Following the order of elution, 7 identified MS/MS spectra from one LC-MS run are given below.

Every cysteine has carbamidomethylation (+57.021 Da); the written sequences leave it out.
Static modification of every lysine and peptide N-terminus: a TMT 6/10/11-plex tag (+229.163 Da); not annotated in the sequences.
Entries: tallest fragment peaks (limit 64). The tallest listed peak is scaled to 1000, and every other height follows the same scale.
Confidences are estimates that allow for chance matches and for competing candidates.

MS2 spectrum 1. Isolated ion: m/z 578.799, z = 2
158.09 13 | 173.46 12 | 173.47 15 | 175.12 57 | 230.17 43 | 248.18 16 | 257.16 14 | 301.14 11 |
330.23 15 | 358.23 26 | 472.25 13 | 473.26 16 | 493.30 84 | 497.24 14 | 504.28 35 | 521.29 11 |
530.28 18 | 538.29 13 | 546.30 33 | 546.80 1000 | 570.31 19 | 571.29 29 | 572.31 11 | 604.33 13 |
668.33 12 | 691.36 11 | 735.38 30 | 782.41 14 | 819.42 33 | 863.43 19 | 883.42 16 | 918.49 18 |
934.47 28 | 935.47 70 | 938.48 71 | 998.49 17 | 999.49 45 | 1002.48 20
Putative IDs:
1) QYM[Oxidation]SQVR - 90%
Formula: C46[13C]4H82N13[15N]O15S
Bonds covered: 5 of 6
Protein match: Actin-related protein 2/3 complex subunit 3 (CTHT_0020780, G0S3F0)
Neutral mass: 1155.583 Da
Interpreted peaks:
158.09 13 y(1)-NH3 | 173.46 12 n/a | 173.47 15 n/a | 175.12 57 y(1) | 230.17 43 whole tag | 248.18 16 n/a | 257.16 14 y(2)-NH3 | 301.14 11 n/a |
330.23 15 a(1) | 358.23 26 b(1) | 472.25 13 y(4)-NH3 | 473.26 16 n/a | 493.30 84 a(2) | 497.24 14 n/a | 504.28 35 n/a | 521.29 11 b(2) |
530.28 18 n/a | 538.29 13 n/a | 546.30 33 n/a | 546.80 1000 precursor-CH4SO++ | 570.31 19 n/a | 571.29 29 n/a | 572.31 11 y(5)-CH4SO | 604.33 13 b(3)-CH4SO |
668.33 12 b(3) | 691.36 11 b(4)-CH4SO | 735.38 30 y(6)-CH4SO | 782.41 14 n/a | 819.42 33 b(5)-CH4SO | 863.43 19 n/a | 883.42 16 b(5) | 918.49 18 b(6)-CH4SO |
934.47 28 n/a | 935.47 70 n/a | 938.48 71 n/a | 998.49 17 n/a | 999.49 45 n/a | 1002.48 20 n/a

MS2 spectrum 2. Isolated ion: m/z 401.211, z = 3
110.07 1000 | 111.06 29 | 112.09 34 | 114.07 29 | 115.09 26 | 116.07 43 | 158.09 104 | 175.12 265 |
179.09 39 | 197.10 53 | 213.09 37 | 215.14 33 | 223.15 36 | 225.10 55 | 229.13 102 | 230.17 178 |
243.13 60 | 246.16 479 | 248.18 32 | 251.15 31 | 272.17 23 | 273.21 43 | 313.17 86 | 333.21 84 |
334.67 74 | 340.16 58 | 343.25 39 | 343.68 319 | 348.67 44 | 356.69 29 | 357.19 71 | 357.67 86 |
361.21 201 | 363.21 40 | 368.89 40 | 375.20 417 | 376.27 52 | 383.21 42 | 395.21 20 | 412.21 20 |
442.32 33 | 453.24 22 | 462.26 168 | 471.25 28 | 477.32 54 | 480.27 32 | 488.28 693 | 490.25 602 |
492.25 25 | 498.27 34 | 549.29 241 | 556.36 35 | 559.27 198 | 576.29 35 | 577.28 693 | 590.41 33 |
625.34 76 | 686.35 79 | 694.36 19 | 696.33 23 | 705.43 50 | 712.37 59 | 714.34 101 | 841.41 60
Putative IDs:
1) MESHLEAR - 99%
Formula: C47[13C]4H85N14[15N]O16S
Bonds covered: 7 of 7
Protein match: Malate synthase (CTHT_0012510, G0S166)
Neutral mass: 1200.611 Da
Interpreted peaks:
110.07 1000 imm H | 111.06 29 n/a | 112.09 34 imm R-NH3 | 114.07 29 n/a | 115.09 26 n/a | 116.07 43 n/a | 158.09 104 y(1)-NH3 | 175.12 265 y(1) |
179.09 39 n/a | 197.10 53 internal SH-CO | 213.09 37 n/a | 215.14 33 internal LE-CO | 223.15 36 internal HL-CO | 225.10 55 internal SH | 229.13 102 y(2)-NH3 | 230.17 178 whole tag |
243.13 60 internal LE | 246.16 479 y(2) | 248.18 32 n/a | 251.15 31 internal HL | 272.17 23 n/a | 273.21 43 n/a | 313.17 86 y(5)++ | 333.21 84 a(1) |
334.67 74 n/a | 340.16 58 n/a | 343.25 39 n/a | 343.68 319 n/a | 348.67 44 b(4)-H2O++ | 356.69 29 y(6)++ | 357.19 71 y(3)-H2O | 357.67 86 b(4)++ |
361.21 201 b(1) | 363.21 40 n/a | 368.89 40 n/a | 375.20 417 y(3) | 376.27 52 n/a | 383.21 42 n/a | 395.21 20 precursor-H2O+++ | 412.21 20 y(7)-H2O++ |
442.32 33 n/a | 453.24 22 n/a | 462.26 168 a(2) | 471.25 28 y(4)-NH3 | 477.32 54 n/a | 480.27 32 n/a | 488.28 693 y(4) | 490.25 602 b(2) |
492.25 25 n/a | 498.27 34 n/a | 549.29 241 a(3) | 556.36 35 n/a | 559.27 198 b(3)-H2O | 576.29 35 n/a | 577.28 693 b(3) | 590.41 33 n/a |
625.34 76 y(5) | 686.35 79 a(4) | 694.36 19 y(6)-H2O | 696.33 23 b(4)-H2O | 705.43 50 n/a | 712.37 59 y(6) | 714.34 101 b(4) | 841.41 60 y(7)

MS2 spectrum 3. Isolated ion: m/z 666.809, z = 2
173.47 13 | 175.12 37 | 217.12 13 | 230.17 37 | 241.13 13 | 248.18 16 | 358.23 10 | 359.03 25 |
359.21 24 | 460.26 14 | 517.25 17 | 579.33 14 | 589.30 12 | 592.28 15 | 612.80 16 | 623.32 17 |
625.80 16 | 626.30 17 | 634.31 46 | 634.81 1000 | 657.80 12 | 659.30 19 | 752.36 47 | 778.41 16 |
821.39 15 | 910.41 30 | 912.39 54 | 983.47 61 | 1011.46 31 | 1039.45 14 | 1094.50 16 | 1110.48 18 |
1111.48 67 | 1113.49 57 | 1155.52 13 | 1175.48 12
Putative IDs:
1) ETYECVM[Oxidation]R - 90%
Formula: C52[13C]4H90N13[15N]O19S2
Bonds covered: 7 of 7
Protein match: Ribonucleoside-diphosphate reductase (CTHT_0007080, G0RYL1)
Neutral mass: 1331.603 Da
Interpreted peaks:
173.47 13 n/a | 175.12 37 y(1) | 217.12 13 n/a | 230.17 37 whole tag | 241.13 13 n/a | 248.18 16 n/a | 358.23 10 n/a | 359.03 25 n/a |
359.21 24 b(1) | 460.26 14 b(2) | 517.25 17 y(4)-CH4SO | 579.33 14 n/a | 589.30 12 n/a | 592.28 15 n/a | 612.80 16 n/a | 623.32 17 b(3) |
625.80 16 n/a | 626.30 17 n/a | 634.31 46 n/a | 634.81 1000 precursor-CH4SO++ | 657.80 12 precursor-H2O++ | 659.30 19 n/a | 752.36 47 b(4) | 778.41 16 n/a |
821.39 15 n/a | 910.41 30 y(7)-CH4SO | 912.39 54 b(5) | 983.47 61 a(6) | 1011.46 31 b(6) | 1039.45 14 n/a | 1094.50 16 b(7)-CH4SO | 1110.48 18 n/a |
1111.48 67 n/a | 1113.49 57 n/a | 1155.52 13 n/a | 1175.48 12 n/a

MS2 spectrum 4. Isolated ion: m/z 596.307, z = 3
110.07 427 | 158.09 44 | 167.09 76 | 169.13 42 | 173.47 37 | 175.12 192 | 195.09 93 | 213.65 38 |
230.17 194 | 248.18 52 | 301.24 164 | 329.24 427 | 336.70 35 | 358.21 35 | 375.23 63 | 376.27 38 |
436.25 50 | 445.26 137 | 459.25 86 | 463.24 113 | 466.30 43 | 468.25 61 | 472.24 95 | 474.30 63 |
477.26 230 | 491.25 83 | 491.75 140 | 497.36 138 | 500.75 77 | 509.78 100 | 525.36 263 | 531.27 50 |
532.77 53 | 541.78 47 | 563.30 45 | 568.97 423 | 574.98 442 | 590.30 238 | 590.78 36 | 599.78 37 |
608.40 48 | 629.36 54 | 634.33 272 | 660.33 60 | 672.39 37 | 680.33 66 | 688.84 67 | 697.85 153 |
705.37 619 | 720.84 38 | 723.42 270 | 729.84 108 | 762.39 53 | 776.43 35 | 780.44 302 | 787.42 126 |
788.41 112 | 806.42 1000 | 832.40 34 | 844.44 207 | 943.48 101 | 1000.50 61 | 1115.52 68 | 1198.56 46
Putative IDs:
1) VPVM[Oxidation]DGHTACVSLR - 99%
Formula: C72[13C]4H128N21[15N]O23S2
Bonds covered: 11 of 13
Protein match: Aspartate-semialdehyde dehydrogenase (CTHT_0014710, G0S1T1)
Neutral mass: 1785.899 Da
Interpreted peaks:
110.07 427 imm H | 158.09 44 y(1)-NH3 | 167.09 76 internal GH-CO | 169.13 42 n/a | 173.47 37 n/a | 175.12 192 y(1) | 195.09 93 internal GH | 213.65 38 n/a |
230.17 194 whole tag | 248.18 52 n/a | 301.24 164 a(1) | 329.24 427 b(1) | 336.70 35 n/a | 358.21 35 y(3)-NH3 | 375.23 63 y(3) | 376.27 38 n/a |
436.25 50 n/a | 445.26 137 n/a | 459.25 86 n/a | 463.24 113 y(8)-H2O++ | 466.30 43 n/a | 468.25 61 n/a | 472.24 95 y(8)++ | 474.30 63 y(4) |
477.26 230 n/a | 491.25 83 b(7)++ | 491.75 140 y(9)-H2O++ | 497.36 138 a(3) | 500.75 77 y(9)++ | 509.78 100 n/a | 525.36 263 b(3) | 531.27 50 n/a |
532.77 53 b(8)-H2O++ | 541.78 47 b(8)++ | 563.30 45 n/a | 568.97 423 n/a | 574.98 442 precursor-CH4SO+++ | 590.30 238 precursor-H2O+++ | 590.78 36 n/a | 599.78 37 n/a |
608.40 48 b(4)-CH4SO | 629.36 54 n/a | 634.33 272 y(5) | 660.33 60 n/a | 672.39 37 b(4) | 680.33 66 n/a | 688.84 67 n/a | 697.85 153 b(11)-H2O++ |
705.37 619 y(6) | 720.84 38 y(13)-H2O++ | 723.42 270 b(5)-CH4SO | 729.84 108 y(13)++ | 762.39 53 n/a | 776.43 35 n/a | 780.44 302 b(6)-CH4SO | 787.42 126 b(5) |
788.41 112 y(7)-H2O | 806.42 1000 y(7) | 832.40 34 n/a | 844.44 207 b(6) | 943.48 101 y(8) | 1000.50 61 y(9) | 1115.52 68 y(10) | 1198.56 46 y(11)-CH4SO

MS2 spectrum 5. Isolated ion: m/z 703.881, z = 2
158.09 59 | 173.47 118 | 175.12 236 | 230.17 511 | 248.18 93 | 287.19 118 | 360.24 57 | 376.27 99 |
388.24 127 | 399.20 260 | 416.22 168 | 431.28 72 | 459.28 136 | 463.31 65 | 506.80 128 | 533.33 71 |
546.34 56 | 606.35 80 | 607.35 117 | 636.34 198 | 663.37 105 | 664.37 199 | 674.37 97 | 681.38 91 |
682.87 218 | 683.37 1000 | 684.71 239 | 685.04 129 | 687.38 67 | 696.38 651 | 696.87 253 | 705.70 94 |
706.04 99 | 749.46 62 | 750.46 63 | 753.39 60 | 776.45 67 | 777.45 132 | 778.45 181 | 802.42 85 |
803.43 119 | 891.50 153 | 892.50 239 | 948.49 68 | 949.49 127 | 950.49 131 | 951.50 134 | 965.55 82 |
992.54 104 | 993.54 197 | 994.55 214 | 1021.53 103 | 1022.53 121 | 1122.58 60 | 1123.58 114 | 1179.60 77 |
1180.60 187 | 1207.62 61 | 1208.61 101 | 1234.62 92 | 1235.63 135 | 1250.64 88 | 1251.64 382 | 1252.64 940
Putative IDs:
1) GTAFGLNTPGSR - 90%
Formula: C58[13C]4H100N17[15N]O19
Bonds covered: 8 of 11
Protein match: coproporphyrinogen oxidase (CTHT_0005000, G0RY10)
Neutral mass: 1405.747 Da
Interpreted peaks:
158.09 59 y(1)-NH3 | 173.47 118 n/a | 175.12 236 y(1) | 230.17 511 whole tag | 248.18 93 n/a | 287.19 118 b(1) | 360.24 57 a(2) | 376.27 99 n/a |
388.24 127 b(2) | 399.20 260 y(4)-NH3 | 416.22 168 y(4) | 431.28 72 a(3) | 459.28 136 b(3) | 463.31 65 n/a | 506.80 128 n/a | 533.33 71 n/a |
546.34 56 n/a | 606.35 80 b(4) | 607.35 117 n/a | 636.34 198 n/a | 663.37 105 b(5) | 664.37 199 n/a | 674.37 97 n/a | 681.38 91 n/a |
682.87 218 n/a | 683.37 1000 n/a | 684.71 239 n/a | 685.04 129 n/a | 687.38 67 n/a | 696.38 651 n/a | 696.87 253 n/a | 705.70 94 n/a |
706.04 99 n/a | 749.46 62 n/a | 750.46 63 n/a | 753.39 60 n/a | 776.45 67 b(6) | 777.45 132 n/a | 778.45 181 n/a | 802.42 85 n/a |
803.43 119 n/a | 891.50 153 n/a | 892.50 239 n/a | 948.49 68 y(9) | 949.49 127 n/a | 950.49 131 n/a | 951.50 134 n/a | 965.55 82 n/a |
992.54 104 n/a | 993.54 197 n/a | 994.55 214 n/a | 1021.53 103 n/a | 1022.53 121 n/a | 1122.58 60 n/a | 1123.58 114 n/a | 1179.60 77 n/a |
1180.60 187 n/a | 1207.62 61 n/a | 1208.61 101 n/a | 1234.62 92 n/a | 1235.63 135 n/a | 1250.64 88 n/a | 1251.64 382 n/a | 1252.64 940 n/a

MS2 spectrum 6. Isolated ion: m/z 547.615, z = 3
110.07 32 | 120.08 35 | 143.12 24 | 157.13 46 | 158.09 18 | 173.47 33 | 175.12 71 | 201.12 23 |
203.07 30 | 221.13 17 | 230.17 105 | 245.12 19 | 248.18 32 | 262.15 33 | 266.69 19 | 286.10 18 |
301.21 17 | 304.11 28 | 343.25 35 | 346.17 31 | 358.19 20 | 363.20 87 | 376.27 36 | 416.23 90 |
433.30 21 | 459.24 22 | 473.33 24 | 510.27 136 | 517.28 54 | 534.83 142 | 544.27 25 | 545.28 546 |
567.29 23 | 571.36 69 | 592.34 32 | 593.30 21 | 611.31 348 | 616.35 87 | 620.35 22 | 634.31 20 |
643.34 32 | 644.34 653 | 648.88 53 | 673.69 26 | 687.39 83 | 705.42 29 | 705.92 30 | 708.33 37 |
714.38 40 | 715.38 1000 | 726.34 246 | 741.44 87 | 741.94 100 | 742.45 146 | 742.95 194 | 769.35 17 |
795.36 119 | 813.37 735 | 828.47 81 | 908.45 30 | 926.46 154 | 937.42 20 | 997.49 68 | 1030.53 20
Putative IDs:
1) ADEVAISDTFTSR - 99%
Formula: C67[13C]4H114N17[15N]O26
Bonds covered: 12 of 12
Protein match: Putative cell wall protein (CTHT_0063570, G0SEF6)
Neutral mass: 1639.823 Da
Interpreted peaks:
110.07 32 n/a | 120.08 35 imm F | 143.12 24 n/a | 157.13 46 n/a | 158.09 18 y(1)-NH3 | 173.47 33 n/a | 175.12 71 y(1) | 201.12 23 internal IS |
203.07 30 internal SD | 221.13 17 n/a | 230.17 105 whole tag | 245.12 19 y(2)-NH3 | 248.18 32 n/a | 262.15 33 y(2) | 266.69 19 n/a | 286.10 18 internal SDT-H2O |
301.21 17 b(1) | 304.11 28 internal SDT | 343.25 35 n/a | 346.17 31 y(3)-NH3 | 358.19 20 n/a | 363.20 87 y(3) | 376.27 36 n/a | 416.23 90 b(2) |
433.30 21 n/a | 459.24 22 n/a | 473.33 24 n/a | 510.27 136 y(4) | 517.28 54 a(3) | 534.83 142 n/a | 544.27 25 n/a | 545.28 546 b(3) |
567.29 23 n/a | 571.36 69 n/a | 592.34 32 n/a | 593.30 21 y(5)-H2O | 611.31 348 y(5) | 616.35 87 a(4) | 620.35 22 n/a | 634.31 20 n/a |
643.34 32 n/a | 644.34 653 b(4) | 648.88 53 n/a | 673.69 26 n/a | 687.39 83 a(5) | 705.42 29 n/a | 705.92 30 n/a | 708.33 37 y(6)-H2O |
714.38 40 n/a | 715.38 1000 b(5) | 726.34 246 y(6) | 741.44 87 n/a | 741.94 100 n/a | 742.45 146 n/a | 742.95 194 n/a | 769.35 17 n/a |
795.36 119 y(7)-H2O | 813.37 735 y(7) | 828.47 81 b(6) | 908.45 30 y(8)-H2O | 926.46 154 y(8) | 937.42 20 n/a | 997.49 68 y(9) | 1030.53 20 b(8)

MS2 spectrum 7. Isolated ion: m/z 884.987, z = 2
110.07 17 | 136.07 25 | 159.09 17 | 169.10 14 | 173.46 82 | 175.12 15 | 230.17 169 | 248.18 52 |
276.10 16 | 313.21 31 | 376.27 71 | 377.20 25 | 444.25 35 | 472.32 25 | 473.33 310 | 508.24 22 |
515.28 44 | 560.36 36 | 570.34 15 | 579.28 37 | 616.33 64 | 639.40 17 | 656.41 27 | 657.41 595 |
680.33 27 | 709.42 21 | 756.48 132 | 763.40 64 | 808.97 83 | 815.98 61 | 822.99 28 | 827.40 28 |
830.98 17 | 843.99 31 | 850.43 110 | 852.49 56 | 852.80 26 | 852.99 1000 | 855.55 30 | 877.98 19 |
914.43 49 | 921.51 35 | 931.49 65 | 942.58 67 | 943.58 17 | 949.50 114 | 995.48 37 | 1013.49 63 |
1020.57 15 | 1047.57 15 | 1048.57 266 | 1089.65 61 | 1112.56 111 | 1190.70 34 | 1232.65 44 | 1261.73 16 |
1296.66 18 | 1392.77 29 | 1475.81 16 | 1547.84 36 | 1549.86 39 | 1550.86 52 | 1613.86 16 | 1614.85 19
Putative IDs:
1) M[Oxidation]MATFSVVPSPK - 99%
Formula: C74[13C]8H135N15[15N]2O21S2
Bonds covered: 11 of 11
Protein match: Tubulin beta chain (CTHT_0041050, G0SA54)
Neutral mass: 1767.959 Da
Interpreted peaks:
110.07 17 n/a | 136.07 25 n/a | 159.09 17 n/a | 169.10 14 n/a | 173.46 82 n/a | 175.12 15 n/a | 230.17 169 whole tag | 248.18 52 n/a |
276.10 16 n/a | 313.21 31 n/a | 376.27 71 y(1) | 377.20 25 b(1) | 444.25 35 b(2)-CH4SO | 472.32 25 n/a | 473.33 310 y(2) | 508.24 22 b(2) |
515.28 44 b(3)-CH4SO | 560.36 36 y(3) | 570.34 15 n/a | 579.28 37 b(3) | 616.33 64 b(4)-CH4SO | 639.40 17 y(4)-H2O | 656.41 27 n/a | 657.41 595 y(4) |
680.33 27 b(4) | 709.42 21 n/a | 756.48 132 y(5) | 763.40 64 b(5)-CH4SO | 808.97 83 n/a | 815.98 61 n/a | 822.99 28 n/a | 827.40 28 b(5) |
830.98 17 n/a | 843.99 31 n/a | 850.43 110 b(6)-CH4SO | 852.49 56 n/a | 852.80 26 n/a | 852.99 1000 precursor-CH4SO++ | 855.55 30 y(6) | 877.98 19 n/a |
914.43 49 b(6) | 921.51 35 n/a | 931.49 65 n/a | 942.58 67 y(7) | 943.58 17 n/a | 949.50 114 b(7)-CH4SO | 995.48 37 b(7)-H2O | 1013.49 63 b(7) |
1020.57 15 n/a | 1047.57 15 n/a | 1048.57 266 b(8)-CH4SO | 1089.65 61 y(8) | 1112.56 111 b(8) | 1190.70 34 y(9) | 1232.65 44 b(10)-CH4SO | 1261.73 16 y(10) |
1296.66 18 b(10) | 1392.77 29 y(11) | 1475.81 16 n/a | 1547.84 36 n/a | 1549.86 39 n/a | 1550.86 52 n/a | 1613.86 16 n/a | 1614.85 19 n/a

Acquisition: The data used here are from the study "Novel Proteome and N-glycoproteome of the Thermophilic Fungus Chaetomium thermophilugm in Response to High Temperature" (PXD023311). The sample comes from Thermochaetoides thermophila. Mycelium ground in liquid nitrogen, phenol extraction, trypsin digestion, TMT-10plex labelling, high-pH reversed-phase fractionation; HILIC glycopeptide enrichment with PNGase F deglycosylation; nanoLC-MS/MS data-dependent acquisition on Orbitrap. Proteins were cut into peptides with trypsin. Run on Q Exactive Plus, fragmented with HCD.